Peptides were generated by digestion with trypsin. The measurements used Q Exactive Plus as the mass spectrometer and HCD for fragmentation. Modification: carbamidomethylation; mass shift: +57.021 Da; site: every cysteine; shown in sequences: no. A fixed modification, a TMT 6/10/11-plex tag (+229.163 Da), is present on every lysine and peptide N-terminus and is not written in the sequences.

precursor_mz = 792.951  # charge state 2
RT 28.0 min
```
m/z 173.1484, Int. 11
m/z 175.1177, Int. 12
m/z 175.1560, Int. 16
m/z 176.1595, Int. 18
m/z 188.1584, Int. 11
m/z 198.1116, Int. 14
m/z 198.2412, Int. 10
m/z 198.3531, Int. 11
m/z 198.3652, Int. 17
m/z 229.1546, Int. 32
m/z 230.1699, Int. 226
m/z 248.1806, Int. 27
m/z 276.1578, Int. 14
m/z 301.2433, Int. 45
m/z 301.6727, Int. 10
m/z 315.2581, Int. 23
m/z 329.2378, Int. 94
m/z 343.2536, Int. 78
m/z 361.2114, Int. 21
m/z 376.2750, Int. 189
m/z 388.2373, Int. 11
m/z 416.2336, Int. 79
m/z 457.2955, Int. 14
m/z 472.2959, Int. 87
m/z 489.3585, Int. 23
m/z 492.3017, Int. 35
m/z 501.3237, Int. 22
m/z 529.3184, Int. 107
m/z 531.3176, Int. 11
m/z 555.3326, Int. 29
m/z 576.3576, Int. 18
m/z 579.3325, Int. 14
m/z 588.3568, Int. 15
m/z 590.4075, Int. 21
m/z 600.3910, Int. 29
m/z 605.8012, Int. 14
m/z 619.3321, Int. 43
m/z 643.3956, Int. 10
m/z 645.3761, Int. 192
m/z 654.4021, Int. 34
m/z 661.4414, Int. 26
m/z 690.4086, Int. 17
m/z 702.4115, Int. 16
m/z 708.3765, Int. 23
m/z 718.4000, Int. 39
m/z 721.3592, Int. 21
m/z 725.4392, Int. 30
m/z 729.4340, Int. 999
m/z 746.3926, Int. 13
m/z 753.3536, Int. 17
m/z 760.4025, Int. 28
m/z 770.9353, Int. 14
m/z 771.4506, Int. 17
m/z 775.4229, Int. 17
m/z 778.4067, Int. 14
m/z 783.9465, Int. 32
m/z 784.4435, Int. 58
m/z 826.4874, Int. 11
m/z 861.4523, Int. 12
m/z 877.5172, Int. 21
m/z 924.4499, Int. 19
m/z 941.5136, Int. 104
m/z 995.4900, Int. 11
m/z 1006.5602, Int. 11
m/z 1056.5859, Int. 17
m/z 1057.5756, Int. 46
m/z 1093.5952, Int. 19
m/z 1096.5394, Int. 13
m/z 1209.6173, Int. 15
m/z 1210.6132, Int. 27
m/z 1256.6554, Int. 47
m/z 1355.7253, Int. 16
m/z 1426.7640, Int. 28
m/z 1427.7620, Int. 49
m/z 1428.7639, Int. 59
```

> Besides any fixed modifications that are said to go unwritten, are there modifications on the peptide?
The answer is no.

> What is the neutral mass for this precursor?
Neutral mass: 1583.887 Da; formula: (m/z − 1.00728) × 2.

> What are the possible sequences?
- GELPVTNGPDK - very high

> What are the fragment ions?
376.2750: y1
588.3568: y3
645.3761: y4
1056.5859: y8
416.2336: b2
529.3184: b3
725.4392: b5
826.4874: b6
388.2373: a2
501.3237: a3
783.9465: p-H2O^2
784.4435: p-NH3^2
230.1699: cleaved tag

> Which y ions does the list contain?
y1, y3, y4 and y8.